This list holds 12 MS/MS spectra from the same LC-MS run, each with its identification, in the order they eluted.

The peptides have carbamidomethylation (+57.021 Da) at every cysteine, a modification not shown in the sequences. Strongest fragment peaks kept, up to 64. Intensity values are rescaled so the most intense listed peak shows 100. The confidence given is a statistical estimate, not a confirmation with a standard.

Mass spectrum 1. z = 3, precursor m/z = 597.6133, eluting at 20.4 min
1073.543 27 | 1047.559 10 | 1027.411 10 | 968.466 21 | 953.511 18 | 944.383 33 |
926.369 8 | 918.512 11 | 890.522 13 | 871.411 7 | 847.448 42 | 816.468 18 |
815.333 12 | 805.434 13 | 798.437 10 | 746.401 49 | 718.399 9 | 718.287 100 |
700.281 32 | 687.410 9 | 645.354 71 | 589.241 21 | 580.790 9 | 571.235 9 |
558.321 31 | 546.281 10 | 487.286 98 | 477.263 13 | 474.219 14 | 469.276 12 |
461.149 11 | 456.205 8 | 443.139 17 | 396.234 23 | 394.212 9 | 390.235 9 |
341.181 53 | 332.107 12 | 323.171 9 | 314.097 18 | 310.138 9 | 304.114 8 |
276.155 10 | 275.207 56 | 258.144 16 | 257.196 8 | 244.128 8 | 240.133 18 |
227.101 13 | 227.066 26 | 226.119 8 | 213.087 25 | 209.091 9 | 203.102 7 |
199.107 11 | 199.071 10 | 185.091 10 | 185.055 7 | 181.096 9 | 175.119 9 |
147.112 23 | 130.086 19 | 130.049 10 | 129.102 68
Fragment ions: y1-H2O = 129.102; b1 = 130.049; y1-NH3 = 130.086; y1 = 147.112; internal PD-CO = 185.091; internal EP-CO = 199.107; internal TT = 203.102; internal EP-H2O = 209.091; internal PD = 213.087; b2-H2O = 227.066; internal EP = 227.101; internal EK-H2O = 240.133; internal DK = 244.128; y2-H2O = 257.196; internal EK = 258.144; y2 = 275.207; a3 = 304.114; b3-H2O = 314.097; b3 = 332.107; internal PDK = 341.181; y3 = 390.235; b4-H2O = 443.139; b4 = 461.149; y4-H2O = 469.276; internal SEKE = 474.219; y4 = 487.286; y5 = 558.321; b5-H2O = 571.235; b5 = 589.241; y6 = 645.354; b6-H2O = 700.281; b6 = 718.287; y7 = 746.401; b7 = 815.333; y8 = 847.448; b8-H2O = 926.369; b8 = 944.383; b9-H2O = 1027.411; y10 = 1073.543
Peptide candidates:
#1 [Acetyl]-SDSEKEPETTSAPDKK [0.99]
Molecular formula: C73H119N19O33 | Precursor error: -2.1 ppm | Explained intensity: 78% | Backbone bonds with an ion: 14 of 15 | Observed mass: 1789.818 Da

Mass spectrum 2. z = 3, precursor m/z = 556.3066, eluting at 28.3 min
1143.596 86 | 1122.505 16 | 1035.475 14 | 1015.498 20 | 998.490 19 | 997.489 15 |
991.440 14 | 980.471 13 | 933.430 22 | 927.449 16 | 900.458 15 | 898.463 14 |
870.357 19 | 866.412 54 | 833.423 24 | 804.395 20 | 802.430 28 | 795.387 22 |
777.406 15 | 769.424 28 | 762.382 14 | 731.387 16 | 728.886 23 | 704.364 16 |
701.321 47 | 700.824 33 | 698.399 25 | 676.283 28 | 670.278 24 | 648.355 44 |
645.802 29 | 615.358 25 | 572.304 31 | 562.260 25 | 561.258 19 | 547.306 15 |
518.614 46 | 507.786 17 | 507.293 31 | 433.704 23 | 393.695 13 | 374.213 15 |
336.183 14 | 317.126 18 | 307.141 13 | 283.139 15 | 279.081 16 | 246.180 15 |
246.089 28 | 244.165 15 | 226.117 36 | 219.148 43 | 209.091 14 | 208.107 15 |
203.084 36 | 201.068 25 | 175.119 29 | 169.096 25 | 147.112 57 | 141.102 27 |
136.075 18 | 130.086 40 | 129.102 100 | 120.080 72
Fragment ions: y1-H2O = 129.102; y1-NH3 = 130.086; y1 = 147.112; b5-NH3 = 507.293; y14^3 = 518.614; y10^2 = 572.304; y13^2 = 728.886; y14^2 = 777.406; y10 = 1143.596
Peptide candidates:
#1 LPANKPIEDRDTVAK [0.90]
Molecular formula: C72H123N21O24 | Precursor error: -4.2 ppm | Explained intensity: 25% | Backbone bonds with an ion: 4 of 14 | Observed mass: 1665.898 Da

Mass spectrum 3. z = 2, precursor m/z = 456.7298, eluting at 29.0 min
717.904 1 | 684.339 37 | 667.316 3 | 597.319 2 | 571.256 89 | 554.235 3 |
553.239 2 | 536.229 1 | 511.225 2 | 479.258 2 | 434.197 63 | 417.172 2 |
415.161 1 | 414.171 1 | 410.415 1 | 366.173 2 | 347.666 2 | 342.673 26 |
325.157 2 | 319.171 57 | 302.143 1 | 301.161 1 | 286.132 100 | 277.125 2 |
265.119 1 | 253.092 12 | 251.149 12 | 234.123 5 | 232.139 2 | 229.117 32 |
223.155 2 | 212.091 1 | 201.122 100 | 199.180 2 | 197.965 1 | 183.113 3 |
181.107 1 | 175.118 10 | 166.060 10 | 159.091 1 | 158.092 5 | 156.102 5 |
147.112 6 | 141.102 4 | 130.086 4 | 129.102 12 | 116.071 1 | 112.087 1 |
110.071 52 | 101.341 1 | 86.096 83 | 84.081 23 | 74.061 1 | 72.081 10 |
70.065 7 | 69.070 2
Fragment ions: L/I immonium = 86.096; H immonium = 110.071; R-NH3 immonium = 112.087; y1-NH3 = 158.092; y1 = 175.118; a2 = 201.122; internal IH-CO = 223.155; b2 = 229.117; y2 = 232.139; internal IH = 251.149; internal HD = 253.092; y5-H2O^2 = 277.125; y5^2 = 286.132; y3-H2O = 301.161; y3-NH3 = 302.143; y3 = 319.171; y6^2 = 342.673; internal IHD = 366.173; y4-NH3 = 417.172; y4 = 434.197; b4 = 479.258; y5-NH3 = 554.235; y5 = 571.256; y6-NH3 = 667.316; y6 = 684.339
Peptide candidates:
#1 DIIHDSGR [0.99]
Molecular formula: C37H61N13O14 | Precursor error: -1.1 ppm | Explained intensity: 86% | Backbone bonds with an ion: 6 of 7 | Observed mass: 911.445 Da

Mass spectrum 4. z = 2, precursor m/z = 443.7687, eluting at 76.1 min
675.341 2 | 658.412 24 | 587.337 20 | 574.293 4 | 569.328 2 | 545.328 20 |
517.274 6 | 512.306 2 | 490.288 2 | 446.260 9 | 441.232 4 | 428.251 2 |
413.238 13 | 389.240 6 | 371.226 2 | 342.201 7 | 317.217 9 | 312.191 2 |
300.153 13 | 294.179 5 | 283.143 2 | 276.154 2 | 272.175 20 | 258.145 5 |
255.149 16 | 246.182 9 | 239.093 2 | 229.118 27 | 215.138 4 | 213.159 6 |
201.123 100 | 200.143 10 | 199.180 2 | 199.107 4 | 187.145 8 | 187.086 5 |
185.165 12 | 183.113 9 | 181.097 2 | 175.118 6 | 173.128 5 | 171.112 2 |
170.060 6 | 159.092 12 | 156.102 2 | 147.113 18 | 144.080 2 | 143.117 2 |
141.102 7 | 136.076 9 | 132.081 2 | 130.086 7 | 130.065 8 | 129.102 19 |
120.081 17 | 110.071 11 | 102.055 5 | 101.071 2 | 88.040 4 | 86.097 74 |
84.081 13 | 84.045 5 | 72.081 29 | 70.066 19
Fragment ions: V immonium = 72.081; E-H2O immonium = 84.045; K-NH3 immonium = 84.081; L/I immonium = 86.097; a1 = 88.040; E immonium = 102.055; y1-H2O = 129.102; y1-NH3 = 130.086; internal AV-CO = 143.117; y1 = 147.113; internal AV = 171.112; internal LV-CO = 185.165; a2 = 201.123; internal LV = 213.159; b2 = 229.118; y2 = 246.182; internal VEA = 300.153; y3 = 317.217; b3 = 342.201; internal LVEA = 413.238; y4-H2O = 428.251; y4 = 446.260; y5 = 545.328; y6 = 658.412
Peptide candidates:
#1 DLLVEAVK [0.90]
Molecular formula: C40H71N9O13 | Precursor error: +6.4 ppm | Explained intensity: 63% | Backbone bonds with an ion: 6 of 7 | Observed mass: 885.523 Da

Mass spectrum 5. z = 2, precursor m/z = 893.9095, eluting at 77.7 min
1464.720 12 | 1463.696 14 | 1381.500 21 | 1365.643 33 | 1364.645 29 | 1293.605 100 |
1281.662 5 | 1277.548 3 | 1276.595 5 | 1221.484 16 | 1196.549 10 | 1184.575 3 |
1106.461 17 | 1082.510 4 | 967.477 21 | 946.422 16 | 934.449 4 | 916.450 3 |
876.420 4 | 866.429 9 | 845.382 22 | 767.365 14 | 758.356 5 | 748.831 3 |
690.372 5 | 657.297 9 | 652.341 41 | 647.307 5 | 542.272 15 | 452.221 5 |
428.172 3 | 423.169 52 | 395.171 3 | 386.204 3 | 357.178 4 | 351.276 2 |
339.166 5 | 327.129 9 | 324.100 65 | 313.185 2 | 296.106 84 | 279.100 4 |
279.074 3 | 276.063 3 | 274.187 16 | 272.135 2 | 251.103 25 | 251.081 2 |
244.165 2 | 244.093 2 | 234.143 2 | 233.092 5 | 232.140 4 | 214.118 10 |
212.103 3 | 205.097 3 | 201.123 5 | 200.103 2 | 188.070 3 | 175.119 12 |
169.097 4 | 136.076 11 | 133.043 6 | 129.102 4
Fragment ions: a1 = 133.043; Y immonium = 136.076; internal AP = 169.097; y1 = 175.119; internal TV = 201.123; internal PN = 212.103; y2-NH3 = 272.135; a2 = 296.106; b2 = 324.100; internal PND = 327.129; a3 = 395.171; b3 = 423.169; y3 = 452.221; y11^2 = 647.307; y5 = 652.341; y6 = 767.365; y7 = 866.429; y8 = 967.477; y9 = 1082.510; y10 = 1196.549; y11-NH3 = 1276.595; y11 = 1293.605; y12 = 1364.645; y12 isotope = 1365.643; y13 = 1463.696
Peptide candidates:
#1 CYVAPNDTVDSIYNR [0.99]
Molecular formula: C76H115N21O27S | Precursor error: +2.9 ppm | Explained intensity: 67% | Backbone bonds with an ion: 11 of 14 | Observed mass: 1785.804 Da

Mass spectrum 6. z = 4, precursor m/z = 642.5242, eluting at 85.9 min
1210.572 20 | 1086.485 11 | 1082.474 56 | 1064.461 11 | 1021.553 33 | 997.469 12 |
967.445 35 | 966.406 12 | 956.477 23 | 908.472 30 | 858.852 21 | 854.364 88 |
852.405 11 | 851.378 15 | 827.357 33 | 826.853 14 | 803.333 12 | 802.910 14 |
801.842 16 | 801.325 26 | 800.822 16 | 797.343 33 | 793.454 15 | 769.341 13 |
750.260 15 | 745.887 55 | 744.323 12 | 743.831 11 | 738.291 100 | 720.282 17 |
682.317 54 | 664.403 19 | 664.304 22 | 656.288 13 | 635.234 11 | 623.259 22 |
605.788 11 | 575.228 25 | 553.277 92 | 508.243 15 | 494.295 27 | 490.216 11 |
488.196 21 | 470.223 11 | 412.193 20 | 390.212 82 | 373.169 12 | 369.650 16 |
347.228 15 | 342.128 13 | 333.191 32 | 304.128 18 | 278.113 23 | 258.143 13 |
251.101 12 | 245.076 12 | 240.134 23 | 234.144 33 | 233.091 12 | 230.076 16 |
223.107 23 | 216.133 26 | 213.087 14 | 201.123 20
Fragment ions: internal SK = 216.133; a2 = 223.107; b2-H2O = 233.091; internal KE-H2O = 240.134; internal ED = 245.076; b2 = 251.101; internal KE = 258.143; y2 = 333.191; b6^2 = 369.650; internal KED = 373.169; y3 = 390.212; internal KEDD = 488.196; b4 = 508.243; y4 = 553.277; y10^2 = 605.788; b5 = 623.259; y5-H2O = 664.304; y5 = 682.317; b6-H2O = 720.282; b6 = 738.291; y12^2 = 743.831; y6 = 797.343; b13^2 = 800.822; b13^2 isotope = 801.325; y14-CH4SO^2 = 826.853; b7 = 851.378; y7 = 854.364; y14^2 = 858.852; b8 = 966.406; y8 = 967.445; y9-H2O = 1064.461; y9 = 1082.474; y10 = 1210.572
Peptide candidates:
#1 YSKEDDLDDM[Oxidation]EKDLGDEYGWK [0.99]
Molecular formula: C110H159N25O44S | Precursor error: -0.6 ppm | Explained intensity: 62% | Backbone bonds with an ion: 16 of 20 | Observed mass: 2566.068 Da

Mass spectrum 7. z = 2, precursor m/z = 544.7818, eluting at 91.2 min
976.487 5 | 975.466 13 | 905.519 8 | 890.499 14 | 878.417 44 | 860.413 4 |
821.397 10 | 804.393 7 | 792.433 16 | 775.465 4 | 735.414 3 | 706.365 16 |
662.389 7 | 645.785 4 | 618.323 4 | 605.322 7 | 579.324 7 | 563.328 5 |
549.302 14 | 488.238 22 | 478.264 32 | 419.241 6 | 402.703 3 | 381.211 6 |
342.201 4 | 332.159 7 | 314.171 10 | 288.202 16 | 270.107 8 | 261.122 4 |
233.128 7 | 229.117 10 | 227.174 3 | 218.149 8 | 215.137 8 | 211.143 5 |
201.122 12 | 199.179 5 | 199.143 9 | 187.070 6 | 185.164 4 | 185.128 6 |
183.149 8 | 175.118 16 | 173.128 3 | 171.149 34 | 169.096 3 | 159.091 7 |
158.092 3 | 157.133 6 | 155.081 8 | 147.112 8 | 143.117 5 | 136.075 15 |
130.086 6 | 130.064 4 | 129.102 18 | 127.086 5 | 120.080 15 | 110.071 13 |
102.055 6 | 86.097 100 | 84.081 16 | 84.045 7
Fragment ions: L/I immonium = 86.097; y1-NH3 = 158.092; W immonium = 159.091; y1 = 175.118; a2 = 183.149; b2 = 211.143; internal PGD = 270.107; y2 = 288.202; y3 = 419.241; y8^2 = 488.238; y4 = 605.322; y5 = 706.365; y6 = 821.397; y7-H2O = 860.413; y7 = 878.417; y8 = 975.466
Peptide candidates:
#1 LPGDTWMIR [0.99]
Molecular formula: C49H77N13O13S | Precursor error: +0.5 ppm | Explained intensity: 41% | Backbone bonds with an ion: 8 of 8 | Observed mass: 1087.549 Da
Looks chimeric with: VVDLLAPYAK (2+, m/z 544.82): y1 = 147.112; b2 = 199.143; y2 = 218.149; b3 = 314.171; y3 = 381.211; y4 = 478.264; y5 = 549.302; y6 = 662.389; y7 = 775.465; y8 = 890.499

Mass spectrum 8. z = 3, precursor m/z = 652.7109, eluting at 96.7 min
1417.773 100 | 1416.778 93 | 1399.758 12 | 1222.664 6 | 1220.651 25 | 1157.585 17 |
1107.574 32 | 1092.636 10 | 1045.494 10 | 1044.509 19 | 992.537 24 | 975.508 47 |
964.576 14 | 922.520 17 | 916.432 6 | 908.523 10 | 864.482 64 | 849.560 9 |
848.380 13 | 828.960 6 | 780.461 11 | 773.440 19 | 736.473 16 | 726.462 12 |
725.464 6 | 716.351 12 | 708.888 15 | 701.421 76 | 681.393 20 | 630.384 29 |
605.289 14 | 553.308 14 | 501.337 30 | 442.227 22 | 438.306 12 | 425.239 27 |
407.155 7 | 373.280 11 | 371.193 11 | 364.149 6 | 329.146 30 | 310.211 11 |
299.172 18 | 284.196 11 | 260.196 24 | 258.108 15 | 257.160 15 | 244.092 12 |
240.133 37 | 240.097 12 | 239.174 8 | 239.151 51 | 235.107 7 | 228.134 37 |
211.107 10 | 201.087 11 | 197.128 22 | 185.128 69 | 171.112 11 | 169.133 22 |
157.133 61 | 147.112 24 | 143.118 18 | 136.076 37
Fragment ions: Y immonium = 136.076; internal AV-CO = 143.118; y1 = 147.112; a2 = 157.133; internal PV-CO = 169.133; internal AV = 171.112; b2 = 185.128; internal PV = 197.128; internal AE = 201.087; internal VQ = 228.134; internal YA = 235.107; internal EQ-H2O = 240.097; internal DQ = 244.092; internal QK = 257.160; internal EQ = 258.108; y2 = 260.196; b3 = 284.196; internal AVQ = 299.172; internal PVL = 310.211; internal AEQ = 329.146; internal YAE = 364.149; internal EQL = 371.193; y3 = 373.280; internal DQY = 407.155; internal PVLD = 425.239; internal KPVL = 438.306; internal AEQL = 442.227; y4 = 501.337; y5 = 630.384; y6 = 701.421; y12^2 = 708.888; b7 = 736.473; b8 = 849.560; y7 = 864.482; b9 = 964.576; y8-NH3 = 975.508; y8 = 992.537; b10 = 1092.636; y9 = 1107.574; y10 = 1220.651; y12-NH3 = 1399.758; y12 = 1416.778; y12 isotope = 1417.773
Peptide candidates:
#1 IAVQKPVLDQYAEQLIK [0.99]
Molecular formula: C90H150N22O26 | Precursor error: +0.9 ppm | Explained intensity: 78% | Backbone bonds with an ion: 13 of 16 | Observed mass: 1955.111 Da

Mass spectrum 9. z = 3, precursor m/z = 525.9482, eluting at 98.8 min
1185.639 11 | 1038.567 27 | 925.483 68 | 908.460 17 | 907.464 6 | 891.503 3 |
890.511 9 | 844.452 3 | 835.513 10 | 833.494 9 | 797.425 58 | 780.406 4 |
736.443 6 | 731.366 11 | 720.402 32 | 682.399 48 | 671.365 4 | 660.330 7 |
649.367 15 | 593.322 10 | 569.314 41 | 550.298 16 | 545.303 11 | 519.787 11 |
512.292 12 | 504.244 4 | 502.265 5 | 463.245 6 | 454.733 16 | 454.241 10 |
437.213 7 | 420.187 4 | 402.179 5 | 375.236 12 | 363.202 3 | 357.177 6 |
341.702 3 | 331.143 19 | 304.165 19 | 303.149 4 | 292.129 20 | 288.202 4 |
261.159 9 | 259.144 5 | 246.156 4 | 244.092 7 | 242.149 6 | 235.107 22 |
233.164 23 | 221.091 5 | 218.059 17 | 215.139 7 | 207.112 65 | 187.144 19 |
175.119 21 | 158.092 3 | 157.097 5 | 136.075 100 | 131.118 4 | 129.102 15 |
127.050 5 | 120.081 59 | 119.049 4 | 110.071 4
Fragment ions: H immonium = 110.071; F immonium = 120.081; internal GV-CO = 129.102; Y immonium = 136.075; internal GV = 157.097; y1-NH3 = 158.092; y1 = 175.119; a2 = 207.112; internal YG = 221.091; internal FL-CO = 233.164; b2 = 235.107; internal LQ = 242.149; internal QD = 244.092; internal FL = 261.159; y2 = 288.202; b3 = 292.129; internal GVF = 304.165; y6^2 = 341.702; internal LQD = 357.177; y3 = 375.236; y8-H2O^2 = 454.241; y8-NH3^2 = 454.733; y8^2 = 463.245; y13^3 = 502.265; internal FLQD = 504.244; y4 = 512.292; y9^2 = 519.787; y5 = 569.314; y10^2 = 593.322; y12^2 = 671.365; y6 = 682.399; y7-NH3 = 780.406; y7 = 797.425; y8-H2O = 907.464; y8-NH3 = 908.460; y8 = 925.483; y9 = 1038.567; y10 = 1185.639
Peptide candidates:
#1 AYGVFLQDLGHSLR [0.99]
Molecular formula: C72H110N20O20 | Precursor error: +1.4 ppm | Explained intensity: 76% | Backbone bonds with an ion: 13 of 13 | Observed mass: 1574.823 Da

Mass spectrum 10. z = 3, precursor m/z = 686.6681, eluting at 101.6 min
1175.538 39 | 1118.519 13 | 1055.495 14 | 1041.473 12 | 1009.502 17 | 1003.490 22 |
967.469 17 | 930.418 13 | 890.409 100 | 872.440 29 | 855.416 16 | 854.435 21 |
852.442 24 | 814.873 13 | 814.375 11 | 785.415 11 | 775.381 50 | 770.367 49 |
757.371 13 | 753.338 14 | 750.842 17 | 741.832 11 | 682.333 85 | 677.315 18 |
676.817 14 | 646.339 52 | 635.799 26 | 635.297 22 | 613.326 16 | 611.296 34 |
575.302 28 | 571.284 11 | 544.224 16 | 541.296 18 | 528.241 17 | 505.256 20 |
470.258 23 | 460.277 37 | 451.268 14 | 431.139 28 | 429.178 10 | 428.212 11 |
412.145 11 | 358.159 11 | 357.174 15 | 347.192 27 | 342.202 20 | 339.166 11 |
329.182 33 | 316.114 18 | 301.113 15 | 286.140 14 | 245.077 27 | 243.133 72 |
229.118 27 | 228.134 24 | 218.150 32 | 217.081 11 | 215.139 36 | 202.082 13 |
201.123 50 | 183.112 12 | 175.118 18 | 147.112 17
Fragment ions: y1 = 147.112; y2-NH3 = 201.123; a2 = 215.139; internal DE-CO = 217.081; y2 = 218.150; internal VQ = 228.134; internal EV = 229.118; b2 = 243.133; internal DE = 245.077; internal DLG = 286.140; internal AND = 301.113; internal DEA = 316.114; y3-H2O = 329.182; internal EVQ-H2O = 339.166; b3 = 342.202; y3 = 347.192; internal EVQ = 357.174; internal LDE = 358.159; internal EVQA = 428.212; internal DEAD = 431.139; y4 = 460.277; b4 = 470.258; b5 = 541.296; y5 = 575.302; y6 = 646.339; y14-NH3^2 = 750.842; b7-NH3 = 753.338; y7-H2O = 757.371; b7 = 770.367; y7 = 775.381; y8 = 890.409; y9 = 1003.490; b10 = 1055.495; y10 = 1118.519; y11 = 1175.538
Peptide candidates:
#1 IEVQANDLGDLDEADIEAK [0.99]
Molecular formula: C86H140N22O36 | Precursor error: +1.2 ppm | Explained intensity: 64% | Backbone bonds with an ion: 16 of 18 | Observed mass: 2056.982 Da

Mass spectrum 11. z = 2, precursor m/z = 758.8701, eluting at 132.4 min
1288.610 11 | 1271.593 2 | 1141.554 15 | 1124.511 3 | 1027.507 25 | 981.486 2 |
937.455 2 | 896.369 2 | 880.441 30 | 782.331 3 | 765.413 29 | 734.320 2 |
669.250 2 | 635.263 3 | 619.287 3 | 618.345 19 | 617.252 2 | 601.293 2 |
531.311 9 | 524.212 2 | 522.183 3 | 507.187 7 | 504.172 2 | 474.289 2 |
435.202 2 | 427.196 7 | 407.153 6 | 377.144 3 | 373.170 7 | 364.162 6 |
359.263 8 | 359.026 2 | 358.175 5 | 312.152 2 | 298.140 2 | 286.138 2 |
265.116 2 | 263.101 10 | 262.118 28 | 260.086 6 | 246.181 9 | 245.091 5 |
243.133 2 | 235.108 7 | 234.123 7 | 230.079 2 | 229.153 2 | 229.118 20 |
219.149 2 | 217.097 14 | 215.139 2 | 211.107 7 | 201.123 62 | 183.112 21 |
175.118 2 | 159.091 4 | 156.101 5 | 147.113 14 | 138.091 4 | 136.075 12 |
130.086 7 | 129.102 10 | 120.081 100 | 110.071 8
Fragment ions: F immonium = 120.081; y1-H2O = 129.102; y1-NH3 = 130.086; y1 = 147.113; a2 = 201.123; b2-H2O = 211.107; internal FS-H2O = 217.097; b2 = 229.118; y2-NH3 = 229.153; internal FN-CO = 234.123; internal FS = 235.108; y2 = 246.181; internal SGD = 260.086; internal FN = 262.118; internal FD = 263.101; internal GDL = 286.138; b3-H2O = 358.175; y3 = 359.263; internal SGDL = 373.170; internal NFD = 377.144; internal DFSG = 407.153; y4 = 474.289; internal FNFD = 524.212; y5 = 531.311; y6 = 618.345; b5-H2O = 619.287; b6-H2O = 734.320; y7 = 765.413; y8 = 880.441; y9 = 1027.507; y10 = 1141.554; y11-NH3 = 1271.593; y11 = 1288.610
Peptide candidates:
#1 EVFNFDFSGDLVK [0.99]
Molecular formula: C71H101N15O22 | Precursor error: +0.7 ppm | Explained intensity: 79% | Backbone bonds with an ion: 11 of 12 | Observed mass: 1515.726 Da

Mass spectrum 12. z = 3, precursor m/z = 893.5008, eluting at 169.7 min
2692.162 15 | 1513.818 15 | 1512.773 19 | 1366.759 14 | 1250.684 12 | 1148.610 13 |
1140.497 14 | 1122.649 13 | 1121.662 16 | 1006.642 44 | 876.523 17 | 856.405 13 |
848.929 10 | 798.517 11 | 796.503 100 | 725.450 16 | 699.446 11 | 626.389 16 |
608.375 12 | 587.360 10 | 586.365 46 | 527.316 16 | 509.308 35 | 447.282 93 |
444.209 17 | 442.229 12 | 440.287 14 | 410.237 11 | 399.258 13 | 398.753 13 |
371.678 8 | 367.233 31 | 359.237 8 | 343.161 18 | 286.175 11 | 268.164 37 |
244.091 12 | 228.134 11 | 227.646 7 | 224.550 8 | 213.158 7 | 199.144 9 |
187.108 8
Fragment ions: internal VS = 187.108; b2 = 199.144; internal VI = 213.158; internal VQ = 228.134; b3-H2O = 268.164; b3 = 286.175; internal DVQ = 343.161; y3 = 359.237; b4-H2O = 367.233; y7^2 = 398.753; internal VSVI = 399.258; internal VDVQ = 442.229; y8^2 = 447.282; internal PILNA = 509.308; y5 = 586.365; b7-H2O = 608.375; b7 = 626.389; y6 = 699.446; b8 = 725.450; y7 = 796.503; y8-NH3 = 876.523; y9 = 1006.642; y10 = 1121.662
Peptide candidates:
#1 VVSVIGAVVDVQFDEDLPPILNALR [0.90]
Molecular formula: C122H200N30O37 | Precursor error: +4.3 ppm | Explained intensity: 70% | Backbone bonds with an ion: 11 of 24 | Observed mass: 2677.481 Da

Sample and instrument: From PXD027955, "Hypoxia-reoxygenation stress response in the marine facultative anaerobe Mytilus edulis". Origin (species): Mytilus edulis. The sample: material: digestive gland mitochondria; extract: phosphoprotein enrichment; treatment: hypoxia-reoxygenation (10 min anoxia, 15 min reoxygenation). Digestion enzyme: trypsin. Run on Q Exactive.